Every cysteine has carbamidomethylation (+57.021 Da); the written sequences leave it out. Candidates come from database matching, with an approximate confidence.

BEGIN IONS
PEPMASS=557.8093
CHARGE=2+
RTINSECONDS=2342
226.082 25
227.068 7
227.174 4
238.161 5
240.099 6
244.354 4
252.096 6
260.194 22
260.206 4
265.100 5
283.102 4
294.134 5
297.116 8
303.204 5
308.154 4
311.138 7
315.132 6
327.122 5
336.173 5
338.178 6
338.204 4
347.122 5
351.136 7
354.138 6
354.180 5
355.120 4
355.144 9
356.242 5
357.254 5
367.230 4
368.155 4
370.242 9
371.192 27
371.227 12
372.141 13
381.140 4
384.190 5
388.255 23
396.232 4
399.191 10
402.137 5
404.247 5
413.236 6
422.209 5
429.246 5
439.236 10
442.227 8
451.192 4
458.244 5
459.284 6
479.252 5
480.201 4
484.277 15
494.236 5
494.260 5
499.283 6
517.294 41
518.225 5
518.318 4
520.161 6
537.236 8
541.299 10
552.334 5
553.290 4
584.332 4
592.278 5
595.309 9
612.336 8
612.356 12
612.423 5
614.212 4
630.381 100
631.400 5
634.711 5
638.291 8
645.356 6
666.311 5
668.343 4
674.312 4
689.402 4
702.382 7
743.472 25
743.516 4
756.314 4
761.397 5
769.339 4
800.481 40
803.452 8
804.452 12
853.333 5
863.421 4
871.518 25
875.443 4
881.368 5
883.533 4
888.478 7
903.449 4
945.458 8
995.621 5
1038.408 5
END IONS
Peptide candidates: {"ENAGIIEQIK": "almost certain, 99%"}
Modifications: none; Monoisotopic mass: 1113.6030 Da; Precursor mass error: +0.9 ppm; Explained intensity: 48%; Protein match: Complement C1q-like protein 4 (LOC109063107, A0A9R0A7G8); Order taken from the database: E1-N2, I9-K10
Assignments:
226.08,b2-18
227.07,b2-17
227.17,int II
260.19,y2
297.12,b3-18
315.13,b3
354.14,b4-18
355.12,b4-17
370.24,y3-18
371.19,int IEQ
371.23,y3-17
388.26,y3
413.24,int GIIE
484.28,y9-18^2+
499.28,y4-18
517.29,y4
630.38,y5
743.47,y6
800.48,y7
871.52,y8

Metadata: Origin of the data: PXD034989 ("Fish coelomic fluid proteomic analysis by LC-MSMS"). The digesting enzyme was trypsin. Instrument of acquisition: timsTOF Pro.